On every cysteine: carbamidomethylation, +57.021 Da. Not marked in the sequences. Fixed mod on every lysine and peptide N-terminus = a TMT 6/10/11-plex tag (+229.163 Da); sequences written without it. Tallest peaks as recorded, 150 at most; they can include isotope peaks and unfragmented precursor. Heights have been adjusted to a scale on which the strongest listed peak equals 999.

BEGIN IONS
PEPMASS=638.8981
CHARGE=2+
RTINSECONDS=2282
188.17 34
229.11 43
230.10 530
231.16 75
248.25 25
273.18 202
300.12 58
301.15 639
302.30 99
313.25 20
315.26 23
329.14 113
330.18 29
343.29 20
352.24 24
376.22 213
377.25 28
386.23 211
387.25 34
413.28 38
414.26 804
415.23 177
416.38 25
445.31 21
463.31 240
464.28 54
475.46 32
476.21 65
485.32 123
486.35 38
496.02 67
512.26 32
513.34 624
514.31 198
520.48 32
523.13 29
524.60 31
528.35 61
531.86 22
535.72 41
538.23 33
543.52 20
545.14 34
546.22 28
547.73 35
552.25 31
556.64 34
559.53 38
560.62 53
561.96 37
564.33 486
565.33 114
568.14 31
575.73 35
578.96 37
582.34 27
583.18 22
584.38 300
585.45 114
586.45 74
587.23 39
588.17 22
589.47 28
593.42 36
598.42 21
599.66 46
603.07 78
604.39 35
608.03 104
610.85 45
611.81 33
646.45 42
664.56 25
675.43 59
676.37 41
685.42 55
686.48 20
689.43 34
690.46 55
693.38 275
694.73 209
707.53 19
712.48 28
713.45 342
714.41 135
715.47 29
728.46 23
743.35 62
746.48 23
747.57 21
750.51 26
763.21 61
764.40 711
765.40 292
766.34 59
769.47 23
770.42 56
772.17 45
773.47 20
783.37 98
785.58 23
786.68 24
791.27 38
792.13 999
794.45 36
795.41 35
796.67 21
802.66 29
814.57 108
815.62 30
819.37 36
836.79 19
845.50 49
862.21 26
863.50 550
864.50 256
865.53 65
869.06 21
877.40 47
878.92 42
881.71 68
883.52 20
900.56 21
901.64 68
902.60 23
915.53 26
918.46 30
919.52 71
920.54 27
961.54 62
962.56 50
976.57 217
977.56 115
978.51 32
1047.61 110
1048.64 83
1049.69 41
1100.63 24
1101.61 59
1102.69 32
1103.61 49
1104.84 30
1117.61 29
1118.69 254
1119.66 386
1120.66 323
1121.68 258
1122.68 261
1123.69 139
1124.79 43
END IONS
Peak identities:
mz,ion
273.18,a1
301.15,b1
376.22,y1
377.25,y1 13C
386.23,a2
414.26,b2
415.23,b2 13C
445.31,y2-H2O
463.31,y2
464.28,y2 13C
485.32,a3
513.34,b3
514.31,b3 13C
564.33,y3
565.33,y3 13C
584.38,b4
585.45,b4 13C
693.38,y4
713.45,b5
714.41,b5 13C
764.40,y5
765.40,y5 13C
814.57,b6
815.62,b6 13C
845.50,y6-H2O
863.50,y6
864.50,y6 13C
883.52,b7-H2O
976.57,y7
977.56,y7 13C
Best hit: AIVAETSK
Posterior probability: 99%
Alternative assignments: none in contention
PTMs: only the fixed ones; Chemical formula: C51[13C]8H103N11[15N]2O17; Mass error: +1.0 ppm; Share of listed intensity explained: 49%; Cleavages seen: 7 of 7; Precursor neutral mass: 1275.782 Da

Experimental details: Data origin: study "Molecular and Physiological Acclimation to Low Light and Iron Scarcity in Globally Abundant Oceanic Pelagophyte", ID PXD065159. In terms of species, the sample is from Pelagomonas calceolata. The study examines how the marine pelagophyte Pelagomonas calceolata acclimates to combined iron and light limitation. Cultures grown at high or low light and iron replete, deplete, or iron-resupplied were sampled at day and night for TMT-labelled proteomics, pooled into five TMT 10-plex sets with internal reference channels and fractionated by high-pH chromatography. Sample conditions: strain: CCMP1756; material: cells; medium: Aquil synthetic seawater; mixed conditions: iron replete, deplete and resupply at high and low light, day and night, plus pooled reference; fraction: 9. The peptides come from proteins digested with trypsin. The mass spectrometer used was LTQ Orbitrap Velos, with CID as the fragmentation method. The fragment scans are low resolution (about ±0.5 m/z).